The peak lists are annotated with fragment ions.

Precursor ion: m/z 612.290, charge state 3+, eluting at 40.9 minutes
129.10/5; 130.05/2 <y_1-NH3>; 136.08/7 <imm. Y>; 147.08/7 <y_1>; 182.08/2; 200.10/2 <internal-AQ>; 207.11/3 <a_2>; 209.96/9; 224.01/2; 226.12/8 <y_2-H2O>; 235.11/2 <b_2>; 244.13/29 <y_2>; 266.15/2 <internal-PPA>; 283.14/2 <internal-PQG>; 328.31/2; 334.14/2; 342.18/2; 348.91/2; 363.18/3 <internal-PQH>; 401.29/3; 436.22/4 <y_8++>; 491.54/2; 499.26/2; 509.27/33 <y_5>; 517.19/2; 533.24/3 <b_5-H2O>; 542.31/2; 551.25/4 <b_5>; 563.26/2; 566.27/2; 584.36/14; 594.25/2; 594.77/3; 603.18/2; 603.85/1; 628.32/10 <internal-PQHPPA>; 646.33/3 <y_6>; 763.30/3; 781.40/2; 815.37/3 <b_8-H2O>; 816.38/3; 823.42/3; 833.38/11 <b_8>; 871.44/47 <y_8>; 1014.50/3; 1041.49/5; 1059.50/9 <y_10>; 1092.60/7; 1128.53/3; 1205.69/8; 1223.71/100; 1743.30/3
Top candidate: YAQTSPQGMPQHPPAPQ (very high, 99%)
Elemental formula: C80H119N23O25S
Calculated monoisotopic mass: 1833.8468 Da
Bonds covered: 9 of 16
Precursor neutral mass: 1833.848 Da
Residues the ladder does not order: Y1-A2, Q3-S5, P6-Q7, P10-Q11, P13-A15

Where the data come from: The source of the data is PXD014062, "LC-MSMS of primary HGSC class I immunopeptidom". This one is from Homo sapiens. Experimental condition: material: ovarian tumor tissue; clinical group: high-grade serous ovarian carcinoma; extract: MHC class I immunoprecipitated peptides (W6/32). The spectra come from peptides that were not subjected to protease digestion. Analysis was carried out on Q Exactive HF.